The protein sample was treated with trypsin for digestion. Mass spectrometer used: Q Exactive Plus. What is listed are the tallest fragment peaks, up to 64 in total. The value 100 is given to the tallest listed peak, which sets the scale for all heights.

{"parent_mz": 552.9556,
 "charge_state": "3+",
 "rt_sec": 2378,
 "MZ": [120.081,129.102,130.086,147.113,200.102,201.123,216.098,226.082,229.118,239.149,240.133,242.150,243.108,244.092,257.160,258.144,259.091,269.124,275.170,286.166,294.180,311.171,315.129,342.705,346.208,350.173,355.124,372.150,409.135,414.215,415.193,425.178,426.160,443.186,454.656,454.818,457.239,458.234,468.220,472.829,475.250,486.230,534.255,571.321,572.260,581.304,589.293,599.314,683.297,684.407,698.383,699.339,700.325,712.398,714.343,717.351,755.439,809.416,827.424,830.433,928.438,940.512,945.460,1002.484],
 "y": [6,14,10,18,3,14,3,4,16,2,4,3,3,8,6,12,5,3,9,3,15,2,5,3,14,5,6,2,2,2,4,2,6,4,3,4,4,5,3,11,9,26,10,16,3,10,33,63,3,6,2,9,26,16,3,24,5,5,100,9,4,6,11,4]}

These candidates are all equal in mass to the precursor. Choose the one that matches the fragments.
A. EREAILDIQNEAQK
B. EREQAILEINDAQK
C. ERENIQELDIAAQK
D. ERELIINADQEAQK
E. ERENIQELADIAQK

(A)
Matched b and y ions by option: 15 for A, 4 for B, 4 for C, 5 for D and 4 for E.

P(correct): 99%
Peak annotations: b7 827.424, b5 599.314, y5 589.293, y6-17 700.325, b4 486.230, y6 717.351, y1 147.113, a5 571.321, int LD 229.118, b6 712.398, int LD-28 201.123, y1-18 129.102, y3 346.208, y2-17 258.144, y8 945.460, y1-17 130.086, b5-18 581.304, y4 475.250, y7 830.433, y6-18 699.339, y2 275.170, int NE 244.092, b8 940.512, y2-18 257.160, a6 684.407, int NEA 315.129, b7-18 809.416, y6-18^2 350.173, a4 458.234, int QNEA 443.186, int NE-18 226.082, y8-17 928.438, y4-18 457.239, b3 415.193, b4-18 468.220, int AQ 200.102, int IQ 242.150, int NE-28 216.098, int QN 243.108, b2-17 269.124, b7^2 414.215, int QNE 372.150